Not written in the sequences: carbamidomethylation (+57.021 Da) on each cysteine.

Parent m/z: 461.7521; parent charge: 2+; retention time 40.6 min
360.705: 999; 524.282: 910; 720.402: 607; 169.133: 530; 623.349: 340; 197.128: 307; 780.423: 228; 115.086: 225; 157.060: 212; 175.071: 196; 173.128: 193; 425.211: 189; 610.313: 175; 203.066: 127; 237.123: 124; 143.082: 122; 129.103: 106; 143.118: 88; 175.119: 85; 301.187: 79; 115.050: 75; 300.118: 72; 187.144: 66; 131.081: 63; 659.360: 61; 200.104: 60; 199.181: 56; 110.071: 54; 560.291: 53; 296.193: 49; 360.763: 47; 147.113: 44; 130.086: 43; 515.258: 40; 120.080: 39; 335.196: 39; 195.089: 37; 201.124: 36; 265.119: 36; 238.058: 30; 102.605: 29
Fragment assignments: 147.113 (y1 +K); 335.196 (y3 +ST); 610.313 (y5 +FQ); 780.423 (y7 +GI); 143.082 (b2 +AA); 200.104 (b3 +G); 129.103 (y1-H2O); 130.086 (y1-NH3); 115.086 (a2); 120.080 (immonium F)
Candidate: AAGIFQSTK (high)
Mods: none; Elemental formula: C41H67N11O13; Calculated monoisotopic mass: 921.4920 Da; Precursor mass error: -2.5 ppm; Explained intensity: 16%; Cleavages seen: 5 of 8; Source protein: Cytochrome c oxidase subunit 6C (LOC103161269, A0A8C2LBE9); Protein positions: 67-75; Taxon: Cricetulus griseus; Order taken from the database: F5-Q6, S7-T8
Likely also present: SDPVVSYR, charge 2, m/z 461.73; its peaks: 175.119 (y1); 203.066 (b2); 300.118 (b3); 524.282 (y4); 623.349 (y5); 720.402 (y6)

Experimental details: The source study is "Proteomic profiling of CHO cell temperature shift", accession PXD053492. The sample under study is from Cricetulus griseus. Conditions of this sample: strain: CHO-K1 (monoclonal antibody producing); material: cells; medium: SFM-II; treatment: 37 °C (no shift). The digesting enzyme was trypsin. The mass spectrometer used was Orbitrap Eclipse, with HCD as the fragmentation method.